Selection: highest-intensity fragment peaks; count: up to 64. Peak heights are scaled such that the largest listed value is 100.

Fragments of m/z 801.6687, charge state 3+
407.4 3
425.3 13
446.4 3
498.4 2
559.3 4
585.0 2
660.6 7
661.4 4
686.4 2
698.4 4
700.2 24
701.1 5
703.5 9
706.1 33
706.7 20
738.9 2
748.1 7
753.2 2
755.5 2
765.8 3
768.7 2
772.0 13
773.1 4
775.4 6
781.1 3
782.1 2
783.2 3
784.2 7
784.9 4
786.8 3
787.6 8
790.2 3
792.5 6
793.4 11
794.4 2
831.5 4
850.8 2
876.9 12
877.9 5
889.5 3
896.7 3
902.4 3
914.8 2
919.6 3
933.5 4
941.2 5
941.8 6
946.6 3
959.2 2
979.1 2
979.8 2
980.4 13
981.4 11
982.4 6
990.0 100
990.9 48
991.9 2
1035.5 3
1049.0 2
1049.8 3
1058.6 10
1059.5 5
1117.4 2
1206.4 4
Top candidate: TWHPEHFTC(+45.99)THC(+45.99)QQELGTR (high)
PTMs: methylthio (MMTS) blocking on C9 and methylthio (MMTS) blocking on C12
Chemical formula: C101H147N31O30S4
Explained intensity: 44%
Protein: LIM zinc-binding domain-containing protein (BEMITA_LOCUS429, A0A9N9ZWE0)
Residues: 194-212
Protein's organism: Bemisia tabaci
Annotated peaks:
407.4 3 unassigned
425.3 13 b3
446.4 3 y4
498.4 2 unassigned
559.3 4 unassigned
585.0 2 unassigned
660.6 7 unassigned
661.4 4 unassigned
686.4 2 unassigned
698.4 4 unassigned
700.2 24 y17-H2O+++
701.1 5 unassigned
703.5 9 y6
706.1 33 y17+++
706.7 20 unassigned
738.9 2 unassigned
748.1 7 unassigned
753.2 2 unassigned
755.5 2 unassigned
765.8 3 unassigned
768.7 2 unassigned
772.0 13 unassigned
773.1 4 unassigned
775.4 6 unassigned
781.1 3 unassigned
782.1 2 unassigned
783.2 3 unassigned
784.2 7 unassigned
784.9 4 unassigned
786.8 3 unassigned
787.6 8 unassigned
790.2 3 unassigned
792.5 6 unassigned
793.4 11 unassigned
794.4 2 unassigned
831.5 4 y7
850.8 2 unassigned
876.9 12 y14++
877.9 5 unassigned
889.5 3 unassigned
896.7 3 unassigned
902.4 3 unassigned
914.8 2 unassigned
919.6 3 unassigned
933.5 4 unassigned
941.2 5 unassigned
941.8 6 unassigned
946.6 3 unassigned
959.2 2 unassigned
979.1 2 unassigned
979.8 2 unassigned
980.4 13 y8
981.4 11 unassigned
982.4 6 unassigned
990.0 100 y16++
990.9 48 unassigned
991.9 2 unassigned
1035.5 3 unassigned
1049.0 2 unassigned
1049.8 3 unassigned
1058.6 10 y17++
1059.5 5 unassigned
1117.4 2 unassigned
1206.4 4 unassigned

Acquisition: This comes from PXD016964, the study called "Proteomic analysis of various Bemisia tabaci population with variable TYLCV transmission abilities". Organism of origin: Bemisia tabaci. The digest was prepared with trypsin. Recorded on LTQ Orbitrap Velos. The fragment scans are low resolution (about ±0.5 m/z).